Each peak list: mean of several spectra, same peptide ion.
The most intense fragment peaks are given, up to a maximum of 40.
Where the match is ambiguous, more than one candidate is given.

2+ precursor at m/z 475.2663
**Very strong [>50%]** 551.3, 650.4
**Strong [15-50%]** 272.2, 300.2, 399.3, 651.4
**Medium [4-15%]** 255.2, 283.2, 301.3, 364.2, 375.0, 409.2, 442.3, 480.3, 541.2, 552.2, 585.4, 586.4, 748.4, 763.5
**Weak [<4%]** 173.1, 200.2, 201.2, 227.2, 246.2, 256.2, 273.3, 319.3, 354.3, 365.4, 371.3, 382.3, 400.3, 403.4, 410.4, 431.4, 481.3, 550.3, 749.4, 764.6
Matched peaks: 246.2 is y2, 409.2 is y3, 480.3 is y4, 551.3 is y5, 650.4 is y6, 763.5 is y7, 300.2 is b2, 399.3 is b3, 541.2 is b5, 283.2 is b2-NH3, 272.2 is a2, 371.3 is a3, 442.3 is a4, 400.3 is b3 isotope, 410.4 is y3 isotope, 481.3 is y4 isotope, 552.2 is y5 isotope, 651.4 is y6 isotope, 764.6 is y7 isotope
Candidates:
* WLVAAYAR (99%)
Formula: C46H68N12O10
Theoretical neutral mass: 948.5181 Da
Intensity explained: 79%
Backbone bonds with an ion: 6 of 7
Protein match: DNA helicase II (uvrD, P03018)
Residues whose order the peaks leave open: A7-R8

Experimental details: Species: Escherichia coli. The fragmentation method was CID. Expect fragment mass errors of up to 0.5 m/z.